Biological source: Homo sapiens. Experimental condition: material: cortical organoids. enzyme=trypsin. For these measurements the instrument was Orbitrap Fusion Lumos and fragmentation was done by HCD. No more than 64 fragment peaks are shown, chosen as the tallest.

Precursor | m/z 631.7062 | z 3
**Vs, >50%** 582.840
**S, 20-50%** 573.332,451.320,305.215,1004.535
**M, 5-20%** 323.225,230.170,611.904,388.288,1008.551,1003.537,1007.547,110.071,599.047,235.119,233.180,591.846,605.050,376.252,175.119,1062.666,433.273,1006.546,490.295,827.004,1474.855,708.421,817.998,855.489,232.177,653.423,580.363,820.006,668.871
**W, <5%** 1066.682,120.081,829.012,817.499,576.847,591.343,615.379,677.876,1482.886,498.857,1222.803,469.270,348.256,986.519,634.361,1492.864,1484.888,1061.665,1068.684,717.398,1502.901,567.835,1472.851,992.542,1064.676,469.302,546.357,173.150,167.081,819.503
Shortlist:
* [TMTpro]-ANT[Phospho]PELK[TMTpro]K[TMTpro]	0.99
PTMs: a TMTpro tag on the N-terminus, phosphorylation on T3, a TMTpro tag on K7 and a TMTpro tag on K8
Formula: C63[13C]21H145N14[15N]6O25P
Share of listed intensity explained: 24%
Cleavages seen: 5 of 7
Species: Homo sapiens
Residues the ladder does not order: P4-E5, L6-K7
Assignments: 305.215 intact tag | 348.256 a1 | 376.252 b1 | 451.320 y1 | 490.295 b2 | 498.857 y3^2 | 573.332 b3-98 | 599.047 precursor-98^3 | 611.904 y5^2 | 653.423 y6-98^2 | 1222.803 y5